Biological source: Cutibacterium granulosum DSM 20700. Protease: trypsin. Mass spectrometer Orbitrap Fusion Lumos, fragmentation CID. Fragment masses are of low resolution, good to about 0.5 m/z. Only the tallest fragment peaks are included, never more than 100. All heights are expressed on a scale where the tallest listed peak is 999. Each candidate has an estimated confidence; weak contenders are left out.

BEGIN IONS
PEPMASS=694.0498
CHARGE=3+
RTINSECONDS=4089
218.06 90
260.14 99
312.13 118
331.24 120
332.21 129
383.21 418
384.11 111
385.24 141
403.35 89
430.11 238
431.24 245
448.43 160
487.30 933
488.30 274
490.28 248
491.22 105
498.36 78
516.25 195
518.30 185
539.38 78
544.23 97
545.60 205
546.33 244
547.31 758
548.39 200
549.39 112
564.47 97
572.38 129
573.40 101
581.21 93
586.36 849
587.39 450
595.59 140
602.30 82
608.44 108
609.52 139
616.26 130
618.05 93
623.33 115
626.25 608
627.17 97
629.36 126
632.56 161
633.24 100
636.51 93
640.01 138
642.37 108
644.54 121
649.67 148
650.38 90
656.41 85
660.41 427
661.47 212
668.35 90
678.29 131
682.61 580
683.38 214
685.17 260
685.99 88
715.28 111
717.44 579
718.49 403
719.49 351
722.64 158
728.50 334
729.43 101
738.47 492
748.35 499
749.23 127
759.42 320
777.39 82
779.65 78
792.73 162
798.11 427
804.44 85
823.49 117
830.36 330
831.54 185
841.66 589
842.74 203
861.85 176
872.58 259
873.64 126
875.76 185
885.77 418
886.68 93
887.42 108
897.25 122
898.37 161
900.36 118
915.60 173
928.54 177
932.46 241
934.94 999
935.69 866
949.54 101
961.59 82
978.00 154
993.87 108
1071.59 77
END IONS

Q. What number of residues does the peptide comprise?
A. A total of 19 residues.

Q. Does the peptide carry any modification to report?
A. The answer is no.

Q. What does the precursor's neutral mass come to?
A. 2079.128 Da, where the mass equals 3 times (m/z − 1.00728).

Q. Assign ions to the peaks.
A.
y(2)+: 218.06
b(3)+: 312.13
y(3)+: 331.24
y(5)+: 487.30
y(5)+ isotope: 488.30
y(10)++: 544.23
y(6)+: 586.36
b(6)+ or b(11)++: 626.25
b(12)++: 682.61
y(7)+: 717.44
b(13)++: 748.35
y(8)+: 830.36
y(8)+ isotope: 831.54
y(17)++: 934.94

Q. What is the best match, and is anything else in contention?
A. {"VIVGQEHMVEQLMVGVLAK": 0.99}

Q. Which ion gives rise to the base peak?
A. At m/z 934.94 the ion is y(17)++, which denotes the last 17 residues (VGQEHMVEQLMVGVLAK), charge 2+.

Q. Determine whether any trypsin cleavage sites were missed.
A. None.

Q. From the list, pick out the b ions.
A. b3, b12 and b13.

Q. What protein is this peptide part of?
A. ATPase family associated with various cellular activities (AAA) (H641_00774, U1GJS7), residues 54 to 72 (not unique: other genes encoding it, 1).